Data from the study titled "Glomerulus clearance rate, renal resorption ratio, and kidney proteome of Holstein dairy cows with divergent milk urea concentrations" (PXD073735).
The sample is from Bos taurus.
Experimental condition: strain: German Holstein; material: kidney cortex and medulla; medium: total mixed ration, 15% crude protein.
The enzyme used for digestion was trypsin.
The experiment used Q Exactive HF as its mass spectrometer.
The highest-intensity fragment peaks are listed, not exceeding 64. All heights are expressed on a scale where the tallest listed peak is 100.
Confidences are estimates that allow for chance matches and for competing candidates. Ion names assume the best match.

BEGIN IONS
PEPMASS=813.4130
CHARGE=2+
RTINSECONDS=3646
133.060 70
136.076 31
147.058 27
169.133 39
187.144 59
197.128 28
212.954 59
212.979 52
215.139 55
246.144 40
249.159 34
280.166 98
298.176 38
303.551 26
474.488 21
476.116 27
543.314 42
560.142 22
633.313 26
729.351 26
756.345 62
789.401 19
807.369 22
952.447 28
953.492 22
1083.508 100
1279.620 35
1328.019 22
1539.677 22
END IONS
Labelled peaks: 1083.508 b9 | 280.166 int PVT-H2O | 133.060 y1 | 756.345 b6 | 543.314 y5 | 246.144 y2 | 298.176 int PVT | 1279.620 b11 | 249.159 a2 | 136.076 immonium Y | 633.313 int PHAPVM
Putative IDs:
* YIC(pam)PHAPVMPVTLN	0.90
Monoisotopic mass: 1624.8106 Da
Intensity explained: 50%
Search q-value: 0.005
Peptide ends: one end was not made by the enzyme